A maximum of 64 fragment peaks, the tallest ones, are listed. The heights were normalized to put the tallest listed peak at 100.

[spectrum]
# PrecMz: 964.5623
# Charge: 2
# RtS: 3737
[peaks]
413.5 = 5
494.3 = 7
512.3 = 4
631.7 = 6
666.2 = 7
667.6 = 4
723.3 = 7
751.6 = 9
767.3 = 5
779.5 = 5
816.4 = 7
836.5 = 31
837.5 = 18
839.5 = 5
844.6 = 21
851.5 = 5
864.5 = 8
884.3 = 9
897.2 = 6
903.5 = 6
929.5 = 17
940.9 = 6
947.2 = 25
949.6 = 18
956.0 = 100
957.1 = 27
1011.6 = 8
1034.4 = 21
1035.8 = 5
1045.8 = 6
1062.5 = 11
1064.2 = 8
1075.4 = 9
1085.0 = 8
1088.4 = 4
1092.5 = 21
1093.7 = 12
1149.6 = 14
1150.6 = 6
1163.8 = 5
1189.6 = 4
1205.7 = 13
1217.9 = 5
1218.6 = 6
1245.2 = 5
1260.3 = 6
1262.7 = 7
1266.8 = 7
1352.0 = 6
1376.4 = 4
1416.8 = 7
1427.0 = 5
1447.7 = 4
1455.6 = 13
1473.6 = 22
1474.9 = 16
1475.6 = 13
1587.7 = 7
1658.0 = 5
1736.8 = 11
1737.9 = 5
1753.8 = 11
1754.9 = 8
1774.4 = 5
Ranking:
1. RNALGPGLSPELGPLPALR, probability 99%
PTMs: none
Formula: C86H146N26O24
Calculated monoisotopic mass: 1927.1003 Da
Error: +5.0 ppm
Bond coverage: 8 of 18
From protein: Leucine-rich repeat-containing protein 47 (LRRC47, Q8N1G4)
Location: 84-102
Species: Homo sapiens
Neutral mass: 1927.110 Da
Order not fixed by the main ion series: R1-N2, A3-L4, P6-L8, P10-E11, G13-L18
Interpreted peaks: [(494.3, "b5-H2O"), (512.3, "b5"), (723.3, "y7"), (779.5, "b8"), (836.5, "y8"), (837.5, "y8 13C"), (1062.5, "y10"), (1075.4, "b11-NH3"), (1092.5, "b11"), (1149.6, "y11"), (1150.6, "y11 13C"), (1205.7, "b12"), (1416.8, "y14"), (1455.6, "b15-NH3 or y15-H2O"), (1473.6, "y15"), (1658.0, "y17"), (1736.8, "b18-NH3"), (1737.9, "b18-NH3 13C"), (1753.8, "b18"), (1754.9, "b18 13C")]

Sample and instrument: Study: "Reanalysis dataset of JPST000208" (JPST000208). Sample from Homo sapiens. Sample details: material: cultured cells; health: colorectal cancer; mixed cell lines: SW480 (non-metastatic) and SW620 (metastatic). Cleavage enzyme: trypsin. Instrument: LTQ Orbitrap Velos. Fragment tolerance: 0.5 m/z.